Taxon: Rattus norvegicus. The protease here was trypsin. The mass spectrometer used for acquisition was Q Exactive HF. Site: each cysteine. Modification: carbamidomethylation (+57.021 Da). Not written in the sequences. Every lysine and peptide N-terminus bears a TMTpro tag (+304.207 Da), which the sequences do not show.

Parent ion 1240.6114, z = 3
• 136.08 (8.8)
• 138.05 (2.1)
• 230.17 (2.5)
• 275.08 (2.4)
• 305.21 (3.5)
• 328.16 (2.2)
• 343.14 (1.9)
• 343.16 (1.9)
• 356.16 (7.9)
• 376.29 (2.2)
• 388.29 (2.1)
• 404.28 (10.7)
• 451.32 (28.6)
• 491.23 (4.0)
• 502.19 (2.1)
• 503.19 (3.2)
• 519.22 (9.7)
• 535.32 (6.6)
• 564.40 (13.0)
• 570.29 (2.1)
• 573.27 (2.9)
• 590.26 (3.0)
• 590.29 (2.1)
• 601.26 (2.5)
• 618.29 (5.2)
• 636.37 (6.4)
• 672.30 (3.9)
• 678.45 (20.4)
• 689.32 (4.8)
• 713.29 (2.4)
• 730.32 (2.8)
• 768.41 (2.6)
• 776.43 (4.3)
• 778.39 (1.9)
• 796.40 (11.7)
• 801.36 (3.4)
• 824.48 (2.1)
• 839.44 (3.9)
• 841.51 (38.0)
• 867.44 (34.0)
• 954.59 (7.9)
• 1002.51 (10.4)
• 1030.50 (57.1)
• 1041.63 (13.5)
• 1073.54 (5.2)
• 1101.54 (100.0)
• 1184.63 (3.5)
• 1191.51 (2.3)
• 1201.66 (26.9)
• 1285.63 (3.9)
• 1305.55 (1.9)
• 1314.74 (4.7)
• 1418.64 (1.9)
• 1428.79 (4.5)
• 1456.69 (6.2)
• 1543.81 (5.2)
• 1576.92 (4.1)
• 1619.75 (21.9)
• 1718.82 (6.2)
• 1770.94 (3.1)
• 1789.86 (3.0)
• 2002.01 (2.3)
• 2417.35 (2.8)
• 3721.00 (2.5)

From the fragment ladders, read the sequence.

From precursor m/z 1240.6114 and charge 3+, the neutral mass comes to 3718.812 Da.

y series, read from the C-terminus, starting from water plus a proton (19.018):
y1 451.32: +432.30 = K(+304.21)
y2 564.40: +113.08 = L/I
y3 678.45: +114.05 = N
y4 841.51: +163.06 = Y
y5 954.59: +113.08 = L/I
y6 1041.63: +87.04 = S
y7 1201.66: +160.03 = C(+57.02)
y8 1314.74: +113.08 = L/I
y9 1428.79: +114.05 = N
y10 1543.81: +115.02 = D
y? 1770.94: +227.13 = tentatively A + R, or L/I + N, or Q + V, order unknown
y? 2002.01: +231.07 = tentatively A + C(+57.02), order unknown
Subtracting the last y ion from MH+: 1717.81 = an open gap

Stepping through the b ions from the N-terminus, beginning from a proton (1.007):
b1 404.28: +403.27 = V with the terminal +304.21
b2 535.32: +131.04 = M
b3 636.37: +101.05 = T
b4 796.40: +160.03 = C(+57.02)
b5 867.44: +71.04 = A
b6 1030.50: +163.06 = Y
b7 1101.54: +71.04 = A
b9 1285.63: +184.09 = tentatively P + S, order unknown
b11 1456.69: +171.06 = tentatively G + N, order unknown
b12 1619.75: +163.06 = Y
b13 1718.82: +99.07 = V
b14 1789.86: +71.04 = A

Joining the ladders at b 1789.86 and y 1770.94: 160.03 = C(+57.02)

Partial sequence: VMTCAYA<184.09><171.06>YVAC<227.13>DNLCSLYNLK. L stands for leucine or isoleucine, which have the same mass.

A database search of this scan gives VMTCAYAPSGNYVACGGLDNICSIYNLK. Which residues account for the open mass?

184.09 Da is PS, whose residues add up to 184.085.
171.06 Da is GN, whose residues add up to 171.064.
227.13 Da is GGL, whose residues add up to 227.127.
Whole peptide: calculated 3718.811 Da, measured 3718.812.

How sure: firm, 99%
What each peak is: imm(Y) = 136.08; int(CGG) = 275.08; cleaved tag = 305.21; int(LDN) = 343.16; int(PSGN) = 356.16; a1 = 376.29; b1 = 404.28; y1 = 451.32; int(DNIC) = 503.19; int(PSGNY) = 519.22; b2 = 535.32; y2 = 564.40; int(PSGNYV) = 618.29; b3 = 636.37; y3 = 678.45; a4 = 768.41; b4-18 = 778.39; b4 = 796.40; y4-17 = 824.48; a5 = 839.44; y4 = 841.51; b5 = 867.44; y5 = 954.59; a6 = 1002.51; b6 = 1030.50; y6 = 1041.63; a7 = 1073.54; b7 = 1101.54; y7-17 = 1184.63; y7 = 1201.66; b9 = 1285.63; y8 = 1314.74; y9 = 1428.79; b11 = 1456.69; y10 = 1543.81; b12 = 1619.75; b13 = 1718.82; y13 = 1770.94; b14 = 1789.86; y15 = 2002.01